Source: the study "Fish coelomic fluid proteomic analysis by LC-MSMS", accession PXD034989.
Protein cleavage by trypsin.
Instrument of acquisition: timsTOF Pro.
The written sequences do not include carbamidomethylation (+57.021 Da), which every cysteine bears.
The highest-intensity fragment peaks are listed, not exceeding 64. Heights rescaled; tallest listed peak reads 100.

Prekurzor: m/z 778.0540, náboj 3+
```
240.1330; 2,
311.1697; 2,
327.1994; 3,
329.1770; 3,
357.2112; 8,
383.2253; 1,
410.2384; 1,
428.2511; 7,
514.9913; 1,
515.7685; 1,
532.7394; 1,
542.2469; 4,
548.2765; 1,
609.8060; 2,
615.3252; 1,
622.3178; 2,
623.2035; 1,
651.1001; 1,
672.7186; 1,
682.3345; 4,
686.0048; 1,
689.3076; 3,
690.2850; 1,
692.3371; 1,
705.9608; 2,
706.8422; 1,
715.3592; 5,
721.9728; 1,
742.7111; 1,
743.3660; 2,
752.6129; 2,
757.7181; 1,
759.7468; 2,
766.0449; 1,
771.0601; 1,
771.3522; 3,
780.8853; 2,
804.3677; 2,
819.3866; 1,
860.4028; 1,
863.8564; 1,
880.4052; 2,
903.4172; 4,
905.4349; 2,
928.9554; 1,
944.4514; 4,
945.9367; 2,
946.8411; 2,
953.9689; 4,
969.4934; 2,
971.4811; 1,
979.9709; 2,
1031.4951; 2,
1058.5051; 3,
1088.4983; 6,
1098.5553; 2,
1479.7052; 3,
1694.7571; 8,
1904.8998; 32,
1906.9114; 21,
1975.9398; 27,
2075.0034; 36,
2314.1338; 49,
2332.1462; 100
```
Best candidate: EKVAPLSEDFKGQMGPAAEEAK
Est. probability: 0.99
Mods: none; Chemical formula: C101H162N26O35S; Calculated monoisotopic mass: 2331.1417 Da; Mass error: -0.6 ppm; Matched intensity: 66%; Cleavages seen: 11 of 21; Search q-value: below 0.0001; Observed mass: 2331.140 Da
Annotated peaks: 240.13 = b2-H2O, 329.18 = y3-H2O, 357.21 = b3, 410.24 = b4-H2O, 428.25 = b4, 542.25 = int PLSED, 682.33 = y13^2, 689.31 = int PLSEDF, 692.34 = y20^3, 715.36 = y7, 780.89 = b14^2, 804.37 = y15^2, 903.42 = y9, 928.96 = b18^2, 944.45 = y18-NH3^2, 969.49 = b9, 1088.50 = y11, 1098.56 = b10-H2O, 1694.76 = y16, 1904.90 = y18, 1975.94 = y19, 2075.00 = y20, 2332.15 = precursor